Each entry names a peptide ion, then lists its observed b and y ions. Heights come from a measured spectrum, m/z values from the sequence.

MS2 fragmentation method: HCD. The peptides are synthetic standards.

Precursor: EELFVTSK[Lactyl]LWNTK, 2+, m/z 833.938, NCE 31
147.113  54 [y1],
248.160  34 [y2],
259.092  100 [b2],
362.203  23 [y3],
372.177  20 [b3],
519.245  16 [b4],
548.283  45 [y4],
661.367  18 [y5],
719.361  14 [b6],
769.417  5 [y12++],
948.515  31 [y7],
1006.509  10 [b8],
1049.563  82 [y8],
1148.631  67 [y9],
1295.699  13 [y10],
1408.783  9 [y11]

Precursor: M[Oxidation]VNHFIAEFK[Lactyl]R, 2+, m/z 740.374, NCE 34
175.119  100 [y1],
247.111  14 [b2],
375.235  8 [y2],
522.303  15 [y3],
651.346  9 [y4],
722.383  24 [y5],
835.467  24 [y6],
982.536  9 [y7]

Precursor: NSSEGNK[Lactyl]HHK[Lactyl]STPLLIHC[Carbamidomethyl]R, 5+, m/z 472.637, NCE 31
158.074  2 [y3+++],
175.119  100 [y1],
202.082  36 [b2],
236.608  9 [y3++],
271.158  11 [y6+++],
337.192  4 [y8+++],
472.209  1 [y3],
475.178  4 [b5],
505.284  2 [y8++],
585.293  7 [y4],
648.007  3 [y15+++],
648.858  4 [y10++],
675.805  3 [b11++],
726.329  3 [b12++],
831.398  26 [b14++]

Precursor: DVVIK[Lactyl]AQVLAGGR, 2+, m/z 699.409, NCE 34
175.119  19 [y1],
215.103  60 [b2],
232.140  2 [y2],
289.162  15 [y3],
314.171  52 [b3],
360.199  16 [y4],
427.255  8 [b4],
473.283  21 [y5],
486.285  5 [y9++],
542.827  3 [y10++],
572.352  16 [y6],
627.371  3 [b5],
700.410  40 [y7],
771.447  100 [y8],
971.563  90 [y9],
1084.647  52 [y10],
1183.716  14 [y11]

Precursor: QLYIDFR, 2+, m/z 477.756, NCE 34
175.119  12 [y1],
242.150  3 [b2],
322.187  100 [y2],
357.184  1 [y5++],
405.213  2 [b3],
437.214  29 [y3],
550.298  20 [y4],
713.362  41 [y5],
826.446  5 [y6]

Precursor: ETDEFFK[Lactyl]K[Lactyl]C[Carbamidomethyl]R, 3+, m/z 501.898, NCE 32
175.119  100 [y1],
346.124  39 [b3],
441.729  5 [y5++],
475.167  29 [b4],
485.214  5 [b7++],
622.235  20 [b5],
687.822  6 [y9++],
969.420  4 [b7]

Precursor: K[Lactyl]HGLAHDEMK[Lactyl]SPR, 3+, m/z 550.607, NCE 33
175.119  14 [y1],
272.172  15 [y2],
280.164  2 [y4++],
290.166  4 [b5++],
338.182  85 [b2],
345.684  3 [y5++],
358.696  21 [b6++],
359.204  37 [y3],
395.204  10 [b3],
416.209  51 [b7++],
467.719  1 [y7++],
480.730  36 [b8++],
508.288  10 [b4],
536.248  50 [y8++],
546.251  7 [b9++],
559.320  50 [y4],
571.767  20 [y9++],
579.325  45 [b5],
628.309  6 [y10++],
646.309  4 [b10++],
656.819  85 [y11++],
689.825  3 [b11++],
690.360  56 [y5],
716.384  2 [b6],
725.349  46 [y12++],
819.403  61 [y6],
831.411  3 [b7],
934.430  100 [y7],
960.453  4 [b8],
1071.489  16 [y8],
1091.494  5 [b9],
1142.526  13 [y9],
1255.610  4 [y10],
1291.610  1 [b10],
1312.631  3 [y11]

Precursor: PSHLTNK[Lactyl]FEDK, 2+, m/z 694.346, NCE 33
147.113  30 [y1],
185.092  6 [b2],
262.140  47 [y2],
322.151  36 [b3],
391.182  16 [y3],
425.725  7 [b7++],
435.235  17 [b4],
477.232  3 [y7++],
536.283  5 [b5],
538.251  27 [y4],
602.304  65 [y9++],
645.820  26 [y10++],
650.326  8 [b6],
738.367  11 [y5],
850.442  14 [b7],
852.410  22 [y6],
953.457  100 [y7],
997.510  9 [b8],
1066.542  82 [y8],
1126.553  9 [b9],
1203.600  12 [y9],
1241.580  5 [b10],
1290.632  13 [y10]

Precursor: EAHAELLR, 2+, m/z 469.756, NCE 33
175.119  69 [y1],
201.087  9 [b2],
288.203  20 [y2],
401.287  41 [y3],
409.183  1 [b4],
530.330  100 [y4],
538.226  4 [b5],
651.310  1 [b6]